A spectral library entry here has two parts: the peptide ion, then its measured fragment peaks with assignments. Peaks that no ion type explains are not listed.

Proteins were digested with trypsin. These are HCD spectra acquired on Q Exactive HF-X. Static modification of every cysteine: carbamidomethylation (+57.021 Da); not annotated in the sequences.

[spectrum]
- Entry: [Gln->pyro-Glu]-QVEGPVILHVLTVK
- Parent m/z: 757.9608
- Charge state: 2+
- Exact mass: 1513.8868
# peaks
102.057 = 0.218 imm E
129.104 = 0.397 y1-H2O
130.088 = 0.256 y1-NH3
147.115 = 0.819 y1
183.115 = 0.311 a2
211.110 = 0.249 b2
246.185 = 0.289 y2
254.153 = 0.203 internal GPV
340.156 = 0.213 b3
347.233 = 0.353 y3
397.175 = 0.416 b4
460.323 = 0.345 y4
494.231 = 0.197 b5
559.388 = 0.202 y5
559.880 = 0.336 y10 2+
565.305 = 0.538 a6
588.386 = 0.575 y11 2+
593.303 = 0.575 b6
652.914 = 0.271 y12 2+
696.448 = 0.682 y6
809.537 = 1.000 y7
922.620 = 0.855 y8
956.532 = 0.192 b9
1055.591 = 0.192 b10
1118.734 = 0.185 y10
Confidence: 99%

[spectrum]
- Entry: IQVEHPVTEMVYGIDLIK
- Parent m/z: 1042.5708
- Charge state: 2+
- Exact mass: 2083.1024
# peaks
110.073 = 0.231 imm H
129.104 = 0.132 y1-H2O
130.088 = 0.114 y1-NH3
136.078 = 0.135 imm Y
147.115 = 0.315 y1
201.127 = 0.081 internal VT
242.153 = 0.568 b2
260.201 = 0.276 y2
267.112 = 0.126 internal EH
286.144 = 0.077 internal GID
334.192 = 0.084 internal HPV
341.224 = 0.241 b3
366.182 = 0.165 internal VEH
373.286 = 0.211 y3
449.209 = 0.236 internal YGID
470.266 = 0.229 b4
488.314 = 0.220 y4
579.334 = 0.519 a5
582.800 = 0.086 b10 2+
607.328 = 0.881 b5
657.334 = 0.074 internal PVTEMV
658.429 = 0.169 y6
713.870 = 0.073 b12 2+
739.413 = 0.075 y13 2+
742.376 = 0.150 b13 2+
798.933 = 0.232 y14-H2O 2+
803.453 = 0.135 b7
807.944 = 0.323 y14 2+
821.494 = 0.144 y7
856.435 = 0.203 b15 2+
872.471 = 0.076 y15 2+
922.001 = 0.185 y16 2+
1033.558 = 0.162 prec-H2O 2+
1051.594 = 0.082 y9
1164.585 = 0.140 b10
1180.639 = 0.069 y10
1263.658 = 0.319 b11
1281.692 = 0.119 y11
1426.728 = 0.115 b12
1477.819 = 1.000 y13
1483.736 = 0.086 b13
1596.828 = 0.073 b14
1614.884 = 0.142 y14
1711.852 = 0.107 b15
Confidence: 99%

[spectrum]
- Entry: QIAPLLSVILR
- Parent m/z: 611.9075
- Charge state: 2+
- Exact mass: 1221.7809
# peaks
101.073 = 0.067 a1
169.100 = 0.054 internal AP
175.121 = 0.093 y1
183.152 = 0.182 internal PL-CO
201.125 = 0.059 internal LS
211.147 = 0.133 internal PL
214.158 = 0.591 a2
224.143 = 0.225 b2-H2O
225.127 = 0.101 b2-NH3
242.154 = 0.269 b2
295.181 = 0.340 b3-H2O
296.163 = 0.071 b3-NH3
313.191 = 0.200 b3
324.232 = 0.063 internal PLL
393.220 = 0.093 b4-NH3
401.293 = 0.064 y3
455.815 = 0.276 y8 2+
500.362 = 0.078 y4
587.396 = 0.333 y5
602.903 = 0.417 prec-H2O 2+
700.480 = 0.382 y6
910.620 = 1.000 y8
981.659 = 0.685 y9
Confidence: 99%

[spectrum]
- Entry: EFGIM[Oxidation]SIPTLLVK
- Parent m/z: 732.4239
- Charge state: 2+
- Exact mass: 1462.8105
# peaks
120.083 = 0.057 imm F
129.104 = 0.051 y1-H2O
130.088 = 0.061 y1-NH3
143.120 = 0.240 internal GI-CO
147.115 = 0.157 y1
171.115 = 0.072 internal GI
199.111 = 0.026 internal PT
217.067 = 0.035 internal M[Oxidation]S-H2O
227.178 = 0.029 internal LL
235.078 = 0.061 internal M[Oxidation]S
246.184 = 0.124 y2
249.127 = 0.258 a2
259.112 = 0.235 b2-H2O
261.130 = 0.028 internal IM[Oxidation]
277.122 = 0.076 b2
294.185 = 0.039 internal IPT-H2O
312.196 = 0.078 internal IPT
316.134 = 0.079 b3-H2O
318.152 = 0.092 internal GIM[Oxidation]
330.152 = 0.040 internal IM[Oxidation]S-H2O
334.144 = 0.258 b3
348.164 = 0.090 internal IM[Oxidation]S
359.270 = 0.110 y3
405.185 = 0.039 internal GIM[Oxidation]S
419.234 = 0.080 a4
425.282 = 0.158 internal IPTL
429.220 = 0.280 b4-H2O
447.234 = 0.037 b4
465.223 = 0.024 internal FGIM[Oxidation]
472.356 = 0.045 y4
477.310 = 0.026 y9-CH4SO 2+
509.314 = 0.053 y9 2+
524.352 = 0.107 internal PTLLV
565.856 = 0.027 y10 2+
576.257 = 0.131 b5-H2O
663.289 = 0.042 b6-H2O
670.459 = 1.000 y6
783.546 = 0.120 y7
852.566 = 0.027 y8-H2O
870.578 = 0.420 y8
953.617 = 0.210 y9-CH4SO
1017.616 = 0.348 y9
1123.720 = 0.048 y11-CH4SO
1187.727 = 0.067 y11
Confidence: 99%